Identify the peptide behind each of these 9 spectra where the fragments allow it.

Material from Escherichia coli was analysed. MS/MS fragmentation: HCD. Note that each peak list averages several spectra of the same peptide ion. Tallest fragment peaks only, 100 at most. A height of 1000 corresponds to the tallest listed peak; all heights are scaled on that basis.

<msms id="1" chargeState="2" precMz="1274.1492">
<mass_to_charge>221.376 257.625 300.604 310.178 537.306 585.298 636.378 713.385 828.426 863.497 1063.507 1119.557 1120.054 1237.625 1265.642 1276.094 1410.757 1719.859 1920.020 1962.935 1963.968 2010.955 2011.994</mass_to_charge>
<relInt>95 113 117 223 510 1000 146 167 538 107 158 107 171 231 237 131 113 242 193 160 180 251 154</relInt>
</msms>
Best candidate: RLEADKDFYVC[Carbamidomethyl]SLSNLVNIYK
Confidence: good
Cleavages seen: 8 of 20
Fragment assignments: y2 = 310.178, y4 = 537.306, b5 = 585.298, y5 = 636.378, b6 = 713.385, b7 = 828.426, y7 = 863.497, b19²⁺ = 1119.557, b19²⁺ M+1 = 1120.054, b10 = 1237.625, p-NH3²⁺ = 1265.642, y14 = 1719.859, y16 = 1962.935, y16 M+1 = 1963.968, b17 = 2010.955

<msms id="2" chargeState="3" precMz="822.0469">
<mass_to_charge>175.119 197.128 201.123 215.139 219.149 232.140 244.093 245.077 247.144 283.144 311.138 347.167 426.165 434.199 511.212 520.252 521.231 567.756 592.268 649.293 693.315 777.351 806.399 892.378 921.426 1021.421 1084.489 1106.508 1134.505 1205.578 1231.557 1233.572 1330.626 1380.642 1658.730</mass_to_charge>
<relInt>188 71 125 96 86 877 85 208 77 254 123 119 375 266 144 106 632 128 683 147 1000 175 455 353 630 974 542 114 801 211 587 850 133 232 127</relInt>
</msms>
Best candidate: RYAEEGADELVFYDITASSDGR
Confidence: firm
Cleavages seen: 17 of 21
Fragment assignments: y1 = 175.119, int. IT-H2O = 197.128, int. IT = 215.139, int. VF-CO = 219.149, y2 = 232.140, int. GAD = 244.093, int. DE = 245.077, int. VF = 247.144, int. FY-CO = 283.144, int. FY = 311.138, y3 = 347.167, int. FYD = 426.165, y4 = 434.199, b9²⁺ = 511.212, b4 = 520.252, y5 = 521.231, b10²⁺ = 567.756, y6 = 592.268, b5 = 649.293, y7 = 693.315, b7 = 777.351, y8 = 806.399, b8 = 892.378, y9 = 921.426, b9 = 1021.421, y10 = 1084.489, a10 = 1106.508, b10 = 1134.505, a11 = 1205.578, y11 = 1231.557, b11 = 1233.572, y12 = 1330.626, b12 = 1380.642, b14 = 1658.730

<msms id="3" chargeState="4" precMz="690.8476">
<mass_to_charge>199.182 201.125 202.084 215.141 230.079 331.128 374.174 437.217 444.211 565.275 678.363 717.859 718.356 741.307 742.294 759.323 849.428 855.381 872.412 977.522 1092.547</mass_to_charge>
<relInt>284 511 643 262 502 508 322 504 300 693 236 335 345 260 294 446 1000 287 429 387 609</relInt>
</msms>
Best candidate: SNELEDALLDLLDNLDKGNIQFDR
Confidence: firm
Cleavages seen: 12 of 23
Fragment assignments: b2 = 202.084, int. DN = 230.079, b3 = 331.128, y3 = 437.217, b4 = 444.211, y4 = 565.275, y5 = 678.363, y12²⁺ = 717.859, y12²⁺ M+1 = 718.356, b7-H2O = 741.307, b7-NH3 = 742.294, b7 = 759.323, y7 = 849.428, b8-NH3 = 855.381, b8 = 872.412, y8 = 977.522, y9 = 1092.547

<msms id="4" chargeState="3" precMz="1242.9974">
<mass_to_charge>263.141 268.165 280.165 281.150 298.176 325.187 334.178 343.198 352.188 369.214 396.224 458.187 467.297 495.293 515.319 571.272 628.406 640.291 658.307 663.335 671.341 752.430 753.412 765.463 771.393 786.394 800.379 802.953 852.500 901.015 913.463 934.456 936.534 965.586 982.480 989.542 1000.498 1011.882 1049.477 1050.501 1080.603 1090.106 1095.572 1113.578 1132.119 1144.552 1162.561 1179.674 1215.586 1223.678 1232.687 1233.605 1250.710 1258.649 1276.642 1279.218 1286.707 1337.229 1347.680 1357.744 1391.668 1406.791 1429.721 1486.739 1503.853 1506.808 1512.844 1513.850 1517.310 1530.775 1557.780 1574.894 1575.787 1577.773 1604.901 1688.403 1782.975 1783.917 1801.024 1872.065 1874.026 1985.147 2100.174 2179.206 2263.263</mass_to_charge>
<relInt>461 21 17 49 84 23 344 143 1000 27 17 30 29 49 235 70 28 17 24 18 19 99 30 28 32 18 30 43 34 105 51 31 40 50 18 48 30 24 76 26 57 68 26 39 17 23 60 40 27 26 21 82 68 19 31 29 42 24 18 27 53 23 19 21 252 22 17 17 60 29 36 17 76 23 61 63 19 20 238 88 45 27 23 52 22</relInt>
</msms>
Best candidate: SIPADPAPELGLDTSRPIMYVLPYNSKADLLTLR
Confidence: tentative
Fragment assignments: b3-H2O = 280.165, b3 = 298.176, b4 = 369.214, y13²⁺ = 752.430, b13 = 1276.642, b25-NH3²⁺ = 1347.680, y13 = 1503.853, y19 = 2263.263

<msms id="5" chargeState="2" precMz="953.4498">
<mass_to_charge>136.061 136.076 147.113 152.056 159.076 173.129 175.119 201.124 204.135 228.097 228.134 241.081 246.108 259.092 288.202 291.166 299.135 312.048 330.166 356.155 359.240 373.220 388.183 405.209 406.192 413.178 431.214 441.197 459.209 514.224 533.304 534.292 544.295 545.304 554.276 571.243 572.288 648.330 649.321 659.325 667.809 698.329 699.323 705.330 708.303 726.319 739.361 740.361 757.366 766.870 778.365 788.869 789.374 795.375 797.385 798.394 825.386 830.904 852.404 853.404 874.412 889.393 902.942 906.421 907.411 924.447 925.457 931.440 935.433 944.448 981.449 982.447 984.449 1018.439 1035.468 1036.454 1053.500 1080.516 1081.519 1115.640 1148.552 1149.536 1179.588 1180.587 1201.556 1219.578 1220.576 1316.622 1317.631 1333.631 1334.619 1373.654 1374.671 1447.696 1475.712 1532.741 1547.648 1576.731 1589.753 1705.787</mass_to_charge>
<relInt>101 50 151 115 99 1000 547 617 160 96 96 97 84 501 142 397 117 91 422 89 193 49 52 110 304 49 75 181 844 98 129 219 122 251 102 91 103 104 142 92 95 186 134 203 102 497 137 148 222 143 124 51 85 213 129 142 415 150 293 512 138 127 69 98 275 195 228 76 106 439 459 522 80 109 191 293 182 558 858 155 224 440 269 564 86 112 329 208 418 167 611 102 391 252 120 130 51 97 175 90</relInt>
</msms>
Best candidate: SIEEINALEEEDKN[Deamidated]SGK
Confidence: firm
Cleavages seen: 15 of 16
Fragment assignments: y1 = 147.113, a2 = 173.129, b2 = 201.124, y2 = 204.135, int. IN = 228.134, int. EE-H2O = 241.081, int. EE = 259.092, y3 = 291.166, b3 = 330.166, y4-H2O = 388.183, y4 = 406.192, a4 = 431.214, b4-H2O = 441.197, b4 = 459.209, y5 = 534.292, a5 = 544.295, b5-H2O = 554.276, b5 = 572.288, y6 = 649.321, y12²⁺ = 667.809, b7-H2O = 739.361, b7-NH3 = 740.361, b7 = 757.366, y7 = 778.365, y14²⁺ = 788.869, y14²⁺ M+1 = 789.374, y15²⁺ = 853.404, y8-H2O = 889.393, y8 = 907.411, p-H2O²⁺ = 944.448, b9-NH3 = 982.447, y9-H2O = 1018.439, y9 = 1036.454, y10 = 1149.536, y11 = 1220.576, y12-H2O = 1316.622, y12 = 1334.619, y13 = 1447.696, y14 = 1576.731, y15 = 1705.787

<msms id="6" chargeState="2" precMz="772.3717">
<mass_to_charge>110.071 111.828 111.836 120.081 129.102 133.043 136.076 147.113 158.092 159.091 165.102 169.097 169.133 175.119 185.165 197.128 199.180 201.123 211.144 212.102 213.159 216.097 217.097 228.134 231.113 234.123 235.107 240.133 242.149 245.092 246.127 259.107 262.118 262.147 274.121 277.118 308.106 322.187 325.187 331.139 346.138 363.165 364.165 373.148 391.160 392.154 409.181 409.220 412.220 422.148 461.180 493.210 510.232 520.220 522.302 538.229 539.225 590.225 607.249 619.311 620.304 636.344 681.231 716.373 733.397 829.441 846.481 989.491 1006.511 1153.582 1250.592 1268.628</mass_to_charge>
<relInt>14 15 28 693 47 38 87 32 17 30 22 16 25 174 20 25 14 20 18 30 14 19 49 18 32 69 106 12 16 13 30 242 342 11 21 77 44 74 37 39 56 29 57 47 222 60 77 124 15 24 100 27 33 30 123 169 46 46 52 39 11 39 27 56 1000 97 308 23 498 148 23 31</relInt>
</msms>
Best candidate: [Acetyl]-SFNFC[Carbamidomethyl]LPNLSFR
Confidence: firm
Cleavages seen: 10 of 11
Fragment assignments: immonium F = 120.081, immonium C(cam) = 133.043, y1-NH3 = 158.092, y1 = 175.119, int. LS = 201.123, int. LP = 211.144, int. PN = 212.102, int. SF-H2O = 217.097, int. NL = 228.134, int. FN-CO = 234.123, int. SF = 235.107, int. C[Carbamidomethyl]L-CO = 246.127, b2-H2O = 259.107, int. FN = 262.118, int. C[Carbamidomethyl]L = 274.121, b2 = 277.118, int. FC[Carbamidomethyl] = 308.106, y2 = 322.187, int. LPN = 325.187, a3 = 363.165, b3-H2O = 373.148, b3 = 391.160, int. FNF = 409.181, y3 = 409.220, int. PNLS = 412.220, int. NFC[Carbamidomethyl] = 422.148, a4 = 510.232, b4-H2O = 520.220, y4 = 522.302, b4 = 538.229, b4 M+1 = 539.225, y5 = 636.344, b5-NH3 = 681.231, y6-NH3 = 716.373, y6 = 733.397, y7 = 846.481, y8-NH3 = 989.491, y8 = 1006.511, y9 = 1153.582, y10-NH3 = 1250.592

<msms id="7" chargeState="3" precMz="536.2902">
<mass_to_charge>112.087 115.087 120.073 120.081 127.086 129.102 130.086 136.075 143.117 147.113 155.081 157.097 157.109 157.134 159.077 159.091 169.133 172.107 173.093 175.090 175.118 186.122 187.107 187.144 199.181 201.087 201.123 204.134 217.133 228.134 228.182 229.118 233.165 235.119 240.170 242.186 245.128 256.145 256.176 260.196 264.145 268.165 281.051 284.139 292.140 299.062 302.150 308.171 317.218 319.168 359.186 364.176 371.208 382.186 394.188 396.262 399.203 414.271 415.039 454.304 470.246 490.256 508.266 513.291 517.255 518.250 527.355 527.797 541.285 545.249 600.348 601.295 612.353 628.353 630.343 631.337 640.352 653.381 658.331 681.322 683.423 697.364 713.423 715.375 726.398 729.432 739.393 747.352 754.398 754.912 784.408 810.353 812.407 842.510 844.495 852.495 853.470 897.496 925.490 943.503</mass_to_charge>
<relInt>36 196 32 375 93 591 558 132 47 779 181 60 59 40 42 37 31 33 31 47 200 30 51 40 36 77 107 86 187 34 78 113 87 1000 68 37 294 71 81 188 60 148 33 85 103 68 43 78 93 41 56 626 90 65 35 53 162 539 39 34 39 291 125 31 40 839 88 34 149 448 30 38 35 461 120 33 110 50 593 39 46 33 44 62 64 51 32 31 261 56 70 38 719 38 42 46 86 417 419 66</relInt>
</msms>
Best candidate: RQGQAVNPQPWLGR
Confidence: good
Cleavages seen: 6 of 13
Fragment assignments: immonium R-NH3 = 112.087, y1-H2O = 157.109, immonium W = 159.091, y1 = 175.118, b4 = 470.246, b9²⁺ = 490.256, y4-H2O = 513.291, b5 = 541.285, a6 = 612.353, y5 = 628.353, b6 = 640.352, a7 = 726.398, y6-NH3 = 739.393, b7 = 754.398, y7 = 853.470

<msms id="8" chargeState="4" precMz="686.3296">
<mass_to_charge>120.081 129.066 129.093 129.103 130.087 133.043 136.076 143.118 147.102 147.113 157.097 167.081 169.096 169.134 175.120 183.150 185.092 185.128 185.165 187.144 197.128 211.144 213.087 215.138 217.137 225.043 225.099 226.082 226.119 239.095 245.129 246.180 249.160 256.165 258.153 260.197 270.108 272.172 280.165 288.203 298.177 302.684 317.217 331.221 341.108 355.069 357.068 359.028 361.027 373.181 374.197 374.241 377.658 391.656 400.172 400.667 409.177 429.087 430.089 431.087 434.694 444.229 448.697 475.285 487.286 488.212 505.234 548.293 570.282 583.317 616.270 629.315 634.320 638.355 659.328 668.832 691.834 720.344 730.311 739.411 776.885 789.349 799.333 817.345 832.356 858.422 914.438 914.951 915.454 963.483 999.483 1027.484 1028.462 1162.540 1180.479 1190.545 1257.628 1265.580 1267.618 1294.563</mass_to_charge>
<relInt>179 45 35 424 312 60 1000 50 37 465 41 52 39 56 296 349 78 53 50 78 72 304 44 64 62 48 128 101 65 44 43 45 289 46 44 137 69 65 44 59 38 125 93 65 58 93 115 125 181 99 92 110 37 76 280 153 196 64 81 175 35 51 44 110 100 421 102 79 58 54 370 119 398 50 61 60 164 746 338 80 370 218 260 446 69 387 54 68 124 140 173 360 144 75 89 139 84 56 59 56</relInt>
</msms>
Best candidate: RTDDQNSPLYIGN[Deamidated]GDRAETYTGGLK
Confidence: firm
Cleavages seen: 19 of 24
Fragment assignments: y1-H2O = 129.103, y1-NH3 = 130.087, immonium Y = 136.076, y1 = 147.113, int. SP-CO = 157.097, int. SP-H2O = 167.081, int. PL-CO = 183.150, int. SP = 185.092, int. PL = 211.144, b2 = 258.153, y2 = 260.197, int. SPL-H2O = 280.165, int. SPL = 298.177, y3 = 317.217, b3 = 373.181, y4 = 374.241, b7-H2O²⁺ = 400.172, b7-NH3²⁺ = 400.667, b7²⁺ = 409.177, b8-H2O²⁺ = 448.697, y5 = 475.285, int. PLYI = 487.286, b4 = 488.212, b9-H2O²⁺ = 505.234, y10²⁺ = 548.293, b5 = 616.270, y12²⁺ = 634.320, y6 = 638.355, y13²⁺ = 691.834, y14²⁺ = 720.344, b6 = 730.311, y15²⁺ = 776.885, a7 = 789.349, b7-H2O = 799.333, b7 = 817.345, y16²⁺ = 858.422, y17²⁺ = 914.951, y17²⁺ M+1 = 915.454, y18²⁺ = 963.483, a9 = 999.483, b9 = 1027.484, a10 = 1162.540, b10 = 1190.545, y12 = 1267.618

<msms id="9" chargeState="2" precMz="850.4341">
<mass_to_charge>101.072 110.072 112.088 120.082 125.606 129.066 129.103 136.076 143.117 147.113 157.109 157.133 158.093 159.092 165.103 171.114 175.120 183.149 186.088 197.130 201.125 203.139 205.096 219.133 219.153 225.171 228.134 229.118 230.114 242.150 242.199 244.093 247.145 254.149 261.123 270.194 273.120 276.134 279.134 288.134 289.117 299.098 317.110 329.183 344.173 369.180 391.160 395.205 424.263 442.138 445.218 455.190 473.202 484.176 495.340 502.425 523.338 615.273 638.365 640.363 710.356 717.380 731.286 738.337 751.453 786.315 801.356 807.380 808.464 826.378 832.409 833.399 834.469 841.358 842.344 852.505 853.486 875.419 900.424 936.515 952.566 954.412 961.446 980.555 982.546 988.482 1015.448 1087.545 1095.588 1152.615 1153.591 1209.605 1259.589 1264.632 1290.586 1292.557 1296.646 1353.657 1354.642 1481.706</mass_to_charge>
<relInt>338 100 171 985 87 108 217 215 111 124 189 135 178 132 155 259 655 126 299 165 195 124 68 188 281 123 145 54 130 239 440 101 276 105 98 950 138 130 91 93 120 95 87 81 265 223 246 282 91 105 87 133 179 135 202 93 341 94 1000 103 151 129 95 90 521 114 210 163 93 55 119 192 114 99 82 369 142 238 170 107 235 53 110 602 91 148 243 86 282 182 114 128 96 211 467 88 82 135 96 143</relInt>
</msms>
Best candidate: RLPGVDITQN[Deamidated]GGSGQLS
Confidence: firm
Cleavages seen: 13 of 16
Fragment assignments: immonium Q = 101.072, immonium R-NH3 = 112.088, y2-H2O = 201.125, y2 = 219.133, a2 = 242.199, int. PGV = 254.149, b2 = 270.194, int. SGQ = 273.120, int. N[Deamidated]GGS = 317.110, y3-H2O = 329.183, int. PGVD = 369.180, b4 = 424.263, a5 = 495.340, b5 = 523.338, b6 = 638.365, b7 = 751.453, b8-H2O = 834.469, b8 = 852.505, a9 = 952.566, b9 = 980.555, b10 = 1095.588, b11 = 1152.615, b12 = 1209.605, y13-NH3 = 1259.589, b13 = 1296.646, b14 = 1353.657, b14 M+1 = 1354.642, b15 = 1481.706